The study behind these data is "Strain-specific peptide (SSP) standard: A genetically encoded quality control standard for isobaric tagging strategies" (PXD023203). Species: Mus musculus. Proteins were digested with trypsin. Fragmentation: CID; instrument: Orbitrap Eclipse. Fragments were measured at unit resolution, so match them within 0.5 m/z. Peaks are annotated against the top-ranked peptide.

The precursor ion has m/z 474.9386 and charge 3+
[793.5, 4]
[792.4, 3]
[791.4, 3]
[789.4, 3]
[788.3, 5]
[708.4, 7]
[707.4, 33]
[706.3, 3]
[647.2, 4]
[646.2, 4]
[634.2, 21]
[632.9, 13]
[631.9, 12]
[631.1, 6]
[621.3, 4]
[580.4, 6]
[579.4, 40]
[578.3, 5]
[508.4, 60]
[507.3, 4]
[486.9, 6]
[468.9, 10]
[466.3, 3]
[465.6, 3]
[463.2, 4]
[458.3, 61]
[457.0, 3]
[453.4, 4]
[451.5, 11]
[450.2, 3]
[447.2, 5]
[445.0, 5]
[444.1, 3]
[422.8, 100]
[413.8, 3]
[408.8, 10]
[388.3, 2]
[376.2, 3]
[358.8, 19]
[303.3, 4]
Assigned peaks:
451.5	y1
508.4	y2
579.4	y3
358.8	y4++
376.2	b1
447.2	b2
578.3	b3
707.4	b4
422.8	b5++
458.3	b6++
486.9	b7++
468.9	prec-H2O+++
580.4	y3 iso1
708.4	b4 iso1
Putative IDs: {"[TMTpro]-AAMEHAGK[TMTpro]": "confident, 99%"}
Modifications: a TMTpro tag on the N-terminus and a TMTpro tag on K8
Formula: C49[13C]14H105N13[15N]4O17S
Calculated monoisotopic mass: 1421.7946 Da
Mass error: -0.5 ppm
Explained intensity: 73%
Backbone bonds with an ion: 7 of 7
Neutral mass: 1421.794 Da
Order taken from the database: none